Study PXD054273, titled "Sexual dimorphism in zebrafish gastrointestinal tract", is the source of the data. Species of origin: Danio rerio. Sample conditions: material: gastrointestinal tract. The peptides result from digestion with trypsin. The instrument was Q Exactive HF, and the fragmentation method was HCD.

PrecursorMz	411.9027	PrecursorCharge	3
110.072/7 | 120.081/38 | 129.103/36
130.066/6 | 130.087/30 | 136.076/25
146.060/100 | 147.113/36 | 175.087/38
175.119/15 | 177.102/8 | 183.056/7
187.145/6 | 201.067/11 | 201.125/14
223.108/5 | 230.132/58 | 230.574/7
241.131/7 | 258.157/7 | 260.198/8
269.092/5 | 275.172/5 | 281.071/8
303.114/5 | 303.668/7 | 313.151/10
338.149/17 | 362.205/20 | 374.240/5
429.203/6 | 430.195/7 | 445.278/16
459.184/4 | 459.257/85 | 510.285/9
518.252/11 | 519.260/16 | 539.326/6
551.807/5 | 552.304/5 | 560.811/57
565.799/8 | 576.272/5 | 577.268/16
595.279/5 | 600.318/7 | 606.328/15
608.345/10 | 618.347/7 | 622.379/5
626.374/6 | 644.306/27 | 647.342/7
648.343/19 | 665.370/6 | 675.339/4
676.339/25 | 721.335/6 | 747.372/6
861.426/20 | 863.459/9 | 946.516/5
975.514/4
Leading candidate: LTRPASYANIK (confident)
Modified residues: none
Precursor mass error: -1.2 ppm
Share of listed intensity explained: 27%
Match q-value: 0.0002
Organism: Danio rerio
Measured neutral mass: 1232.686 Da
Annotated peaks: [(129.103, "y1-H2O"), (130.087, "y1-NH3"), (136.076, "imm Y"), (147.113, "y1"), (187.145, "a2"), (260.198, "y2"), (374.240, "y3"), (445.278, "y4"), (510.285, "y9++"), (539.326, "b5"), (551.807, "y10-H2O++"), (552.304, "y10-NH3++"), (560.811, "y10++"), (608.345, "y5"), (626.374, "b6"), (863.459, "y8")]